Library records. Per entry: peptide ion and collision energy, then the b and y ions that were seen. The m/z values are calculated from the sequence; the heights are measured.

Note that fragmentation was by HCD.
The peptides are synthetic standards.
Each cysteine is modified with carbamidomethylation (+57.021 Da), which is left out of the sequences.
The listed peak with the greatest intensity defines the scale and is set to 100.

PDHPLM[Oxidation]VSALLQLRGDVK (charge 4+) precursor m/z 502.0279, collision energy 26
147.113 16 y1
213.087 2 b2
246.181 87 y2
280.645 16 b5++
350.146 18 b3
354.163 91 b6++
400.575 4 y11+++
403.697 18 b7++
447.213 16 b8++
464.782 13 y8++
482.610 4 y13+++
482.731 9 b9++
520.304 4 y14+++
521.324 25 y9++
539.273 9 b10++
552.655 22 y15+++
556.843 51 y10++
560.283 16 b5
587.310 15 b16+++
595.816 5 b11++
598.342 4 y16+++
600.359 100 y11++
636.684 7 y17+++
649.893 58 y12++
687.415 4 y6
707.318 27 b6
723.411 29 y13++
806.387 7 b7
815.473 4 y7
828.479 4 y15++
880.462 4 b16++
928.557 5 y8
954.522 13 y17++
964.456 9 b9
1077.540 5 b10

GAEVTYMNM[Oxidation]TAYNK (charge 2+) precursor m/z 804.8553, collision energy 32
129.066 69 b2
147.113 15 y1
258.108 100 b3
261.156 33 y2
357.177 13 b4
424.219 34 y3
458.225 13 b5
494.715 5 y8++
495.256 20 y4
596.304 21 y5
621.288 5 b6
743.339 12 y6
857.382 36 y7
988.423 45 y8
1151.486 44 y9
1252.534 49 y10
1351.602 8 y11

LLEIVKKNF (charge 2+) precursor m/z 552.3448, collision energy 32
166.086 25 y1
227.175 97 b2
280.129 13 y2
318.197 2 y5++
356.218 68 b3
374.739 13 y6++
408.224 50 y3
439.261 34 y7++
469.302 7 b4
469.805 6 b8++
495.803 74 y8++
536.319 58 y4
568.370 4 b5
635.388 64 y5
748.472 55 y6
824.560 6 b7
877.514 100 y7
990.598 14 y8

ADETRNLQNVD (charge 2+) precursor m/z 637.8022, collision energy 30
134.045 5 y1
187.071 24 b2
233.113 32 y2
316.114 9 b3
347.156 10 y3
400.698 14 b7++
464.728 32 b8++
521.749 67 b9++
571.283 38 b10++
573.263 8 b5
687.306 17 b6
800.390 53 b7
858.443 6 y7
928.448 96 b8
959.490 5 y8
1042.491 100 b9

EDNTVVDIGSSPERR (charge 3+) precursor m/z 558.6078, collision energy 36
166.114 3 y2++
175.119 13 y1
245.077 6 b2
279.161 2 y4++
322.677 2 y5++
331.220 14 y2
359.120 1 b3
366.193 2 y6++
394.704 14 y7++
451.246 100 y8++
460.167 3 b4
508.760 39 y9++
557.315 3 y4
558.294 89 y10++
607.828 40 y11++
644.347 2 y5
658.352 16 y12++
715.373 15 y13++
731.379 1 y6
772.887 3 y14++
788.401 6 y7
901.485 2 y8
1016.512 2 y9

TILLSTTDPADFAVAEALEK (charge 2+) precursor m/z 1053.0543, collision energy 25
147.113 2 y1
215.139 20 b2
276.155 4 y2
328.223 62 b3
389.239 5 y3
441.307 27 b4
460.277 10 y4
528.339 10 b5
589.319 7 y5
629.387 4 b6
630.827 2 y12++
660.356 17 y6
730.435 3 b7
759.425 8 y7
789.388 2 y15++
830.462 7 y8
832.904 6 y16++
845.461 20 b8
889.446 16 y17++
945.988 22 y18++
977.530 7 y9
1092.557 6 y10
1128.578 2 b11
1163.594 4 y11
1260.647 100 y12
1275.647 2 b12
1346.684 2 b13
1375.674 44 y13
1445.752 3 b14
1476.722 32 y14
1577.769 25 y15
1664.801 32 y16
1777.885 6 y17

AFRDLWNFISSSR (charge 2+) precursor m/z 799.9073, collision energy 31
175.119 50 y1
490.241 50 b4
810.410 50 y7
996.490 50 y8
1109.574 100 y9
1224.601 50 y10